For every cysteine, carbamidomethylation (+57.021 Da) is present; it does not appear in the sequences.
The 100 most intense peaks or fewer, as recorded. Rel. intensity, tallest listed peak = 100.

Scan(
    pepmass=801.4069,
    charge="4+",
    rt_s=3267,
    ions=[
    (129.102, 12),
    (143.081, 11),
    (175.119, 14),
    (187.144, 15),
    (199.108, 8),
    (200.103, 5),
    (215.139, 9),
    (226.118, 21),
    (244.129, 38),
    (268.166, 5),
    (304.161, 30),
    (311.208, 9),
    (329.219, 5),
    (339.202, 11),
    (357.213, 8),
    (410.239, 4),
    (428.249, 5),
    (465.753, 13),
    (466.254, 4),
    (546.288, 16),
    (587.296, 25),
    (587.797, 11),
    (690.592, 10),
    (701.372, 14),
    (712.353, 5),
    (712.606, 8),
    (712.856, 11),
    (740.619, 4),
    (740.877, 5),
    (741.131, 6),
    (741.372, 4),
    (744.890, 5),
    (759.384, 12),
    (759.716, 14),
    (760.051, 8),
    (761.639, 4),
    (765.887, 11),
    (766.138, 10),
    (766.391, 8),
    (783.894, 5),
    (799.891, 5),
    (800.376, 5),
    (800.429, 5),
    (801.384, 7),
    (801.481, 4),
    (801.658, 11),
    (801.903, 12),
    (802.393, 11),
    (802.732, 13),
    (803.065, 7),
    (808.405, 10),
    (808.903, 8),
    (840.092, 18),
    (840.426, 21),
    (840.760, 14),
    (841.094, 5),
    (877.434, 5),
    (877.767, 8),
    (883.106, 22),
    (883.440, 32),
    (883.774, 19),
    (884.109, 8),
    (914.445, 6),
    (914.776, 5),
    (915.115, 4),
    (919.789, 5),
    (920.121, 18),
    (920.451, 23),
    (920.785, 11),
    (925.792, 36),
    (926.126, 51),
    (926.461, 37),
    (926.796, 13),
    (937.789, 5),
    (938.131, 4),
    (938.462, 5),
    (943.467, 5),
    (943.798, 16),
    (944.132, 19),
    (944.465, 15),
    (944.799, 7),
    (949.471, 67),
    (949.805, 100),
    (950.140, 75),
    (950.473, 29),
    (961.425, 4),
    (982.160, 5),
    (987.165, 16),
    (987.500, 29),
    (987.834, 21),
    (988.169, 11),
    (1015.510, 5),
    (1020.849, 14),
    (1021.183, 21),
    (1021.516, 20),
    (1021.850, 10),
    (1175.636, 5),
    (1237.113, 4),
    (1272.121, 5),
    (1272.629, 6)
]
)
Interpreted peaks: y23^3+ isotope = 949.805, y23^3+ 2nd isotope = 950.140, y23^3+ = 949.471, y22^3+ isotope = 926.126, b3 = 244.129, y22^3+ 2nd isotope = 926.461, y22^3+ = 925.792, y21^3+ isotope = 883.440, y2 = 304.161, y24^3+ isotope = 987.500, y23^3+ 3rd isotope = 950.473, y9^2+ = 587.296, y21^3+ = 883.106, b3-H2O = 226.118, y24^3+ 2nd isotope = 987.834, y20^3+ isotope = 840.426, y25^3+ isotope = 1021.183, y25^3+ 2nd isotope = 1021.516, y21^3+ 2nd isotope = 883.774, y20^3+ = 840.092, y4 = 546.288, y24^3+ = 987.165, int TL-CO = 187.144, y25^3+ = 1020.849, y1 = 175.119, y20^3+ 2nd isotope = 840.760, y18^3+ isotope = 759.716, y22^3+ 3rd isotope = 926.796, y7^2+ = 465.753, y18^3+ = 759.384, b4-H2O = 339.202, b2 = 143.081, y25^4+ = 765.887, y9^2+ isotope = 587.797, y24^3+ 3rd isotope = 988.169, y13^2+ = 808.405, y25^3+ 3rd isotope = 1021.850, y25^4+ isotope = 766.138, int TL = 215.139, y18^3+ 2nd isotope = 760.051, b4 = 357.213, y25^4+ 2nd isotope = 766.391, y21^3+ 3rd isotope = 884.109, y13^2+ isotope = 808.903, int AQ = 200.103, a4 = 329.219, b5 = 428.249, y20^3+ 3rd isotope = 841.094, y7^2+ isotope = 466.254, b5-H2O = 410.239
Possible identities:
* AATLAQELEKFNRDQKADQDRLDLEER (confidence 99%)
Calculated monoisotopic mass: 3201.6014 Da
Error: -0.9 ppm
Protein match: Structural maintenance of chromosomes protein 1A (SMC1A, Q14683)
Protein positions: 386-412
Neutral mass: 3201.598 Da
Order not fixed by the main ion series: L8-E9, K10-D14, Q15-D18, Q19-D20, R21-D23, L24-E25

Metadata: The material is from Homo sapiens. The sample: clinical group: histologically normal; time: fetal; material: ovary; extract: basic reversed-phase peptide fractionation; method: basic reversed-phase fractionation, LTQ Orbitrap Elite; fraction: 10. The peptides result from digestion with trypsin. Fragmentation was done with HCD.